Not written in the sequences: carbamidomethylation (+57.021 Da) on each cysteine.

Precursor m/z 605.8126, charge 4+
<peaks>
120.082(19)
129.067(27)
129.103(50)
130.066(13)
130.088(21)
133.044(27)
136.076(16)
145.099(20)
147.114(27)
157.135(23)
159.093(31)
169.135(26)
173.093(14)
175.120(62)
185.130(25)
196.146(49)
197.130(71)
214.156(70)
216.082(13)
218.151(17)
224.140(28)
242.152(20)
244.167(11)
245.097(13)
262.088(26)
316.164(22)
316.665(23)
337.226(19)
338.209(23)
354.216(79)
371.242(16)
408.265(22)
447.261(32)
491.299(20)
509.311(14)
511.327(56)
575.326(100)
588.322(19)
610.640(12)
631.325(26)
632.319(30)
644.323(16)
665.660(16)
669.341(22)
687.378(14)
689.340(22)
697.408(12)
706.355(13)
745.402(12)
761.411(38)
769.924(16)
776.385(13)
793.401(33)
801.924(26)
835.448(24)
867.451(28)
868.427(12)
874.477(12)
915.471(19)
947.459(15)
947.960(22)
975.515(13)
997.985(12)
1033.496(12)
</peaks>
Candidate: QIIATCMNDQKDKLWPM[Oxidation]LAK (confidence 99%)
Modified residues: oxidation on M17
Precursor mass error: +6.2 ppm
Matched intensity: 50%
Cleavages seen: 10 of 19
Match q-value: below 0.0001
Observed mass: 2419.221 Da
Peak annotations:
<peaks>
120.082(19) <n/a>
129.067(27) <n/a>
129.103(50) <y1-H2O>
130.066(13) <n/a>
130.088(21) <y1-NH3>
133.044(27) <imm. C(cam)>
136.076(16) <n/a>
145.099(20) <n/a>
147.114(27) <y1>
157.135(23) <n/a>
159.093(31) <imm. W>
169.135(26) <n/a>
173.093(14) <n/a>
175.120(62) <n/a>
185.130(25) <n/a>
196.146(49) <n/a>
197.130(71) <n/a>
214.156(70) <a2>
216.082(13) <n/a>
218.151(17) <y2>
224.140(28) <b2-H2O>
242.152(20) <b2>
244.167(11) <n/a>
245.097(13) <n/a>
262.088(26) <n/a>
316.164(22) <n/a>
316.665(23) <n/a>
337.226(19) <b3-H2O>
338.209(23) <b3-NH3>
354.216(79) <n/a>
371.242(16) <n/a>
408.265(22) <b4-H2O>
447.261(32) <n/a>
491.299(20) <n/a>
509.311(14) <b5-H2O>
511.327(56) <y5-CH4SO>
575.326(100) <y5>
588.322(19) <n/a>
610.640(12) <n/a>
631.325(26) <n/a>
632.319(30) <n/a>
644.323(16) <n/a>
665.660(16) <y16+++>
669.341(22) <b6-H2O>
687.378(14) <n/a>
689.340(22) <y17+++>
697.408(12) <y6-CH4SO>
706.355(13) <n/a>
745.402(12) <n/a>
761.411(38) <y6>
769.924(16) <y13-CH4SO++>
776.385(13) <n/a>
793.401(33) <y13-NH3++>
801.924(26) <y13++>
835.448(24) <y14-CH4SO++>
867.451(28) <y14++>
868.427(12) <n/a>
874.477(12) <n/a>
915.471(19) <n/a>
947.459(15) <y15++>
947.960(22) <y15++ isotope>
975.515(13) <n/a>
997.985(12) <y16++>
1033.496(12) <y17++>
</peaks>

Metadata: The sample was sourced from Arabidopsis thaliana. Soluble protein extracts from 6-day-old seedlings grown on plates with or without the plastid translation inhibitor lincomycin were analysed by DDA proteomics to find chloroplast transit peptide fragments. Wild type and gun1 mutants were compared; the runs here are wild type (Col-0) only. The sample: strain: Col-0; genotype: wild type; material: seedlings (cotyledons); treatment: lincomycin; time: 6 days after sowing; extract: soluble protein fraction. Proteolysis was carried out with trypsin. Data were collected on Q Exactive.